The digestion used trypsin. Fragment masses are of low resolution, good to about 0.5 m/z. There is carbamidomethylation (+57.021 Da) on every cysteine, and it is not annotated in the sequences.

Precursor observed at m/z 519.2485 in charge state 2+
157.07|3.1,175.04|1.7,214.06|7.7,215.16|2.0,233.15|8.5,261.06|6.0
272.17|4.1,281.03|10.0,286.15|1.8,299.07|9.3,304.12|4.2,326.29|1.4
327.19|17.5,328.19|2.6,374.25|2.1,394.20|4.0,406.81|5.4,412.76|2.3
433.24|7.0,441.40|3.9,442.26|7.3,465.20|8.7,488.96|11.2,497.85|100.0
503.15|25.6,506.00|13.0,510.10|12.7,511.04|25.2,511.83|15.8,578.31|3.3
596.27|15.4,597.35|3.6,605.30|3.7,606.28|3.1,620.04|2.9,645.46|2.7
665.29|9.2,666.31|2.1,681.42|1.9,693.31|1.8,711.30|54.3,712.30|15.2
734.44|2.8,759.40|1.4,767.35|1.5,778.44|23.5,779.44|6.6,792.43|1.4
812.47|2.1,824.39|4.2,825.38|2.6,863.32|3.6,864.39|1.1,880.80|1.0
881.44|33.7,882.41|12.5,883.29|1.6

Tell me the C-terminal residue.
Arginine, symbol R.

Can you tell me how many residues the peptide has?
8 residues long.

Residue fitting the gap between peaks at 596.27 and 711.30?
Gap 115.03: aspartate (D), residue mass 115.03.

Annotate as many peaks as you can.
711.30	y5
881.44	y7
511.04	p-NH3^2
327.19	b3
596.27	y4
712.30	y5 13C
510.10	p-H2O^2
882.41	y7 13C
299.07	a3 or y4^2
214.06	b2
442.26	b4
433.24	y3
824.39	y6
304.12	y2
441.40	y7^2
605.30	b5
597.35	y4 13C
578.31	y4-H2O
734.44	b6
825.38	y6 13C
412.76	y6^2
693.31	y5-H2O

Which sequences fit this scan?
(carb)-LGLDYEER
Match probability: 0.90

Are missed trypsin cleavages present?
Zero.

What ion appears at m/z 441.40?
The peak at m/z 441.40 comes from y7^2, that is, the last 7 residues (GLDYEER), charge 2+.

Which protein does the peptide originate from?
Prohibitin-2 (PHB2, Q99623, Homo sapiens), residues 124 to 131; the same sequence is also encoded elsewhere (other genes: 1).

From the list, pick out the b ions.
b2, b3, b4, b5 and b6.